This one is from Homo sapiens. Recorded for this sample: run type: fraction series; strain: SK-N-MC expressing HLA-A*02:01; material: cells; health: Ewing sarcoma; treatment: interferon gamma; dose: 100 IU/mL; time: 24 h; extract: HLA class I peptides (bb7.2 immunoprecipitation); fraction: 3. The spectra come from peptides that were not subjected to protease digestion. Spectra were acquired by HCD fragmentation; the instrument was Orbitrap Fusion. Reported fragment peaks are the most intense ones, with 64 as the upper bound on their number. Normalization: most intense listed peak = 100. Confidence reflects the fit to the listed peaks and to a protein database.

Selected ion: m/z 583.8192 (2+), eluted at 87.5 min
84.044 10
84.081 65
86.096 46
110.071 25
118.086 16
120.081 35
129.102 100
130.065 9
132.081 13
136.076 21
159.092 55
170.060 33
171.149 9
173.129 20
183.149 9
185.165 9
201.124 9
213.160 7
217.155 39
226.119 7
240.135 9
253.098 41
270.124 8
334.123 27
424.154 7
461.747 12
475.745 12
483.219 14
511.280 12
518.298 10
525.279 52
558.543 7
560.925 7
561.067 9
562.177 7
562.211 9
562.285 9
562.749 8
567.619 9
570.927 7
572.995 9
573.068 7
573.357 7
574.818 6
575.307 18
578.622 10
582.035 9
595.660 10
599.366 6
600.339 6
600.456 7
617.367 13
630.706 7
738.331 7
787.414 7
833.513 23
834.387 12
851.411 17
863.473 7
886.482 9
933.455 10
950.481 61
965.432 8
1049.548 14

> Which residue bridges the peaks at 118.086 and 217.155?
The gap is 99.069, which matches valine (V), residue mass 99.068.

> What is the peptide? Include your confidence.
WM(+15.99)FEKLVVV (confidence 99%)

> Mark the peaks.
84.081 [immonium K-NH3]; 950.481 [b7]; 159.092 [immonium W]; 525.279 [b8^2+]; 86.096 [immonium L/I]; 217.155 [y2]; 120.081 [immonium F]; 334.123 [b2]; 833.513 [y7]; 575.307 [p-NH3^2+]; 851.411 [b6]; 118.086 [y1]; 1049.548 [b8]; 475.745 [b7^2+]; 834.387 [b6-NH3]; 933.455 [b7-NH3]; 518.298 [internal-FEKL]; 84.044 [immonium E-H2O]; 185.165 [internal-LV-CO]; 886.482 [b7-CH4SO]; 270.124 [b2-CH4SO]; 787.414 [b6-CH4SO]; 213.160 [internal-LV]; 424.154 [internal-M(+15.99)FE]; 738.331 [b5]; 574.818 [p-H2O^2+]

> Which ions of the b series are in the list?
b2, b5, b6, b7 and b8.

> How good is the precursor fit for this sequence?
Theoretical m/z = 583.8176, thus error = +2.8 ppm.

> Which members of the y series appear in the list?
y1, y2 and y7.